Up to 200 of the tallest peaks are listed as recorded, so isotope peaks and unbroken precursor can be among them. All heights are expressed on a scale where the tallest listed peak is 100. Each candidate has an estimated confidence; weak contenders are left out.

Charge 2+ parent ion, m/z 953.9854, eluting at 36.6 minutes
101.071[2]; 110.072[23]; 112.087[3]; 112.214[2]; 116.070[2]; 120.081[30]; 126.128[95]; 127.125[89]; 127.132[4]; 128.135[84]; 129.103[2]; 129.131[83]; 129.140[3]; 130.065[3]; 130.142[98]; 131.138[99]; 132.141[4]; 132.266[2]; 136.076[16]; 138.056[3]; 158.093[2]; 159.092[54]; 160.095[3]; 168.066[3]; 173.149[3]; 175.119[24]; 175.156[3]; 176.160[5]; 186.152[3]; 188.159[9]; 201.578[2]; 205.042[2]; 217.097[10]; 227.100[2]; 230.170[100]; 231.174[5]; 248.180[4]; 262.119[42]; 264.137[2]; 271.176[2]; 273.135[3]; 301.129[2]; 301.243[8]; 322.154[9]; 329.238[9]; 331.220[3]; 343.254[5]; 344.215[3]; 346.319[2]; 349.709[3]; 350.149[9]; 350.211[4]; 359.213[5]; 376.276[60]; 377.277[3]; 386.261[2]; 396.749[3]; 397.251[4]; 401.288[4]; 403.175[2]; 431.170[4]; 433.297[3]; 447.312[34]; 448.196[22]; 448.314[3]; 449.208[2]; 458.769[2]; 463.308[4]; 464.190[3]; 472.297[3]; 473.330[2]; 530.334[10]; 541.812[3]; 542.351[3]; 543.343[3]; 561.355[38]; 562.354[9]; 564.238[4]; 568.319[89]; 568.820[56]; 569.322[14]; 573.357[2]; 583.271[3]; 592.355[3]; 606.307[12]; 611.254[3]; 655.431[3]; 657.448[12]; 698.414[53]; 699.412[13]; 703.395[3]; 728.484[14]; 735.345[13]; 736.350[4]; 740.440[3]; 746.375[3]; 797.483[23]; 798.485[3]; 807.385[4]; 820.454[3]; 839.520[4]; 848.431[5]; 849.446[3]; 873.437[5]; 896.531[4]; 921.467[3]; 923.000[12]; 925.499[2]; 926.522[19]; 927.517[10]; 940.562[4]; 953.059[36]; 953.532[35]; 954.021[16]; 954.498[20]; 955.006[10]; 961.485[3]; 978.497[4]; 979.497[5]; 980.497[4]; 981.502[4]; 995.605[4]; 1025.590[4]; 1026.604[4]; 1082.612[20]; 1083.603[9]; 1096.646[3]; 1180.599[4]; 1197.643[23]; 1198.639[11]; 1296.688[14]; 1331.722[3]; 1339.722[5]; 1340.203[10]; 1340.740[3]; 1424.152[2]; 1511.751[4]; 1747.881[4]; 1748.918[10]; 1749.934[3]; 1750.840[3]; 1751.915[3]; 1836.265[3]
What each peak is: cleaved tag = 230.170, reporter = 131.138, reporter = 130.142, reporter = 126.128, reporter = 127.125, reporter = 128.135, reporter = 129.131, y1 = 376.276, immonium W = 159.092, y4 = 698.414, b2 = 262.119, y3 = 561.355, y2 = 447.312, immonium F = 120.081, y5 = 797.483, immonium H = 110.072, y9 = 1197.643, b3 = 448.196, y8 = 1082.612, y6 = 926.522, immonium Y = 136.076, y4 iso1 = 699.412, y9 iso1 = 1198.639, y6 iso1 = 927.517, internal WY-CO = 322.154, y3 iso1 = 562.354, internal WY = 350.149, cleaved tag iso1 = 231.174, b3-NH3 = 431.170, y9-NH3 = 1180.599, reporter = 127.132, y7 = 1025.590, reporter iso1 = 132.141, y8++ = 541.812, y1 iso1 = 377.277, internal NW-CO = 273.135, reporter = 129.140, internal NWY = 464.190, y5 iso1 = 798.485, y3-H2O = 543.343, b4 = 611.254, immonium W iso1 = 160.095, y2 iso1 = 448.314, internal NW = 301.129
Sequence: FNWYVDGVEVHNAK[TMT6plex]
Probability correct: 99%
Close rivals: nothing close
Modifications: a TMT 6/10/11-plex tag on K14 | Chemical formula: C86[13C]4H128N21[15N]O24 | Precursor error: -0.7 ppm | Bonds covered: 12 of 13 | Neutral mass: 1905.956 Da | Order not fixed by the main ion series: F1-N2

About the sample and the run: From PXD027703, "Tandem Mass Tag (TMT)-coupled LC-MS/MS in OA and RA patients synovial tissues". Source species: Homo sapiens. Sample details: run type: fraction series; material: synovial tissue; mixed groups: rheumatoid arthritis pools and osteoarthritis pools; extract: high pH reversed-phase peptide fraction. The digestion used trypsin. MS/MS on Q Exactive, fragmentation by HCD.